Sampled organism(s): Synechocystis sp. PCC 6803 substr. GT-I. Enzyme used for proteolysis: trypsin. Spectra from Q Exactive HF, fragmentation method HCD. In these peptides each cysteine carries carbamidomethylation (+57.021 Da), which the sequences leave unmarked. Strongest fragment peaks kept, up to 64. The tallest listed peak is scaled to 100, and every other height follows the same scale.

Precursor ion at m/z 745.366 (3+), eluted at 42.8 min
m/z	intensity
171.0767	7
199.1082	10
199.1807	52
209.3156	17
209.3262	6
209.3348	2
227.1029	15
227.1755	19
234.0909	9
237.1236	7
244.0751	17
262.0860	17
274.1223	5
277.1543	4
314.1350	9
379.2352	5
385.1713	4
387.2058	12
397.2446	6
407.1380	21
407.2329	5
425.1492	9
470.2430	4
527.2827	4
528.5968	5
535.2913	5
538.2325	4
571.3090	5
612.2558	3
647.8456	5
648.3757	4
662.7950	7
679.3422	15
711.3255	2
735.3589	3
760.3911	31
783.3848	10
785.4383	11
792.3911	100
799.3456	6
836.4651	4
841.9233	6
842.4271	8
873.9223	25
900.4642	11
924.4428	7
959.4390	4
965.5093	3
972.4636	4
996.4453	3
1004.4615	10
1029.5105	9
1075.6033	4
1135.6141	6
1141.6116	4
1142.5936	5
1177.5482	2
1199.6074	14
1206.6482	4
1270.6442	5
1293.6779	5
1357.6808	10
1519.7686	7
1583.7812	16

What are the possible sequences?
LLCTYPESAGLEDHLQM[Oxidation]IK - 99%

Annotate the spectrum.
y3 = 407.2329; y4 = 535.2913; y5 = 648.3757; y6 = 785.4383; y7 = 900.4642; y8 = 1029.5105; y9 = 1142.5936; y10 = 1199.6074; y11 = 1270.6442; y12 = 1357.6808; y12^2 = 679.3422; y14 = 1583.7812; y14^2 = 792.3911; y15^2 = 873.9223; y16^2 = 924.4428; y17^2 = 1004.4615; b2 = 227.1755; b3 = 387.2058; y7-64 = 836.4651; y8-64 = 965.5093; y10-64 = 1135.6141; y11-64 = 1206.6482; y12-64 = 1293.6779; y13-17^2 = 735.3589; y14-64 = 1519.7686; y14-64^2 = 760.3911; y14-18^2 = 783.3848; y15-64^2 = 841.9233; y17-64^2 = 972.4636; b4-18 = 470.2430; a2 = 199.1807; int. PE-28 = 199.1082; int. PE = 227.1029; int. CT-28 = 234.0909; int. CT-18 = 244.0751; int. CT = 262.0860; int. LC = 274.1223; int. PES = 314.1350; int. PESA = 385.1713; int. CTY-18 = 407.1380; int. CTY = 425.1492; int. LCTY = 538.2325; y15-64^2 13C = 842.4271

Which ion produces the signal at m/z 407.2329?
What appears at m/z 407.2329 is y3, namely the last 3 residues (MIK), charge 1+.